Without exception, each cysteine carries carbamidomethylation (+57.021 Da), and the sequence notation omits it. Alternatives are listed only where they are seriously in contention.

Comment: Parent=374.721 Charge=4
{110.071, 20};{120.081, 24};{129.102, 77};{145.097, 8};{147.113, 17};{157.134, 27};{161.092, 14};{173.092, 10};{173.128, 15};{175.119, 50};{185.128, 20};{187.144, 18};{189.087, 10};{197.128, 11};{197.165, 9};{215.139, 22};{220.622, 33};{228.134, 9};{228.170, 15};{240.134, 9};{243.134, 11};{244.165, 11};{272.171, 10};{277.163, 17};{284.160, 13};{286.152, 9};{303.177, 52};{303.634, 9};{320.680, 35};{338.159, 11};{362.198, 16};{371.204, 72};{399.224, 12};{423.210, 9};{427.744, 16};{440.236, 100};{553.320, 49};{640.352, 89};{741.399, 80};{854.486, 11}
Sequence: VKIETALTSLHQR (near certain)
Mods: none
Formula: C65H114N20O20
Matched intensity: 79%
Backbone bonds with an ion: 8 of 12
From protein: Neuronal pentraxin-1 (NPTX1, Q15818)
Position in protein: 199-211
Taxon: Homo sapiens
Residues the ladder does not order: V1-K2, I3-A6
Peak identities: 110.071 -> immonium H, 145.097 -> internal TA-CO, 157.134 -> internal AL-CO, 161.092 -> internal TS-CO, 173.092 -> internal TA, 175.119 -> y1, 185.128 -> internal AL, 187.144 -> internal LT-CO, 189.087 -> internal TS, 197.128 -> internal LT-H2O, 215.139 -> internal LT, 220.622 -> y3++, 228.170 -> b2, 243.134 -> internal IE, 277.163 -> y4++, 286.152 -> y2-NH3, 303.177 -> y2, 320.680 -> y5++, 362.198 -> y6-H2O++, 371.204 -> y6++, 423.210 -> y3-NH3, 427.744 -> y7++, 440.236 -> y3, 553.320 -> y4, 640.352 -> y5, 741.399 -> y6, 854.486 -> y7

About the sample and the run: The sample analysed here came from Homo sapiens. Conditions of this sample: clinical group: histologically normal; time: adult; material: frontal cortex; extract: basic reversed-phase peptide fractionation; method: basic reversed-phase fractionation, LTQ Orbitrap Elite; fraction: 04. Digest: trypsin. Fragmentation by HCD.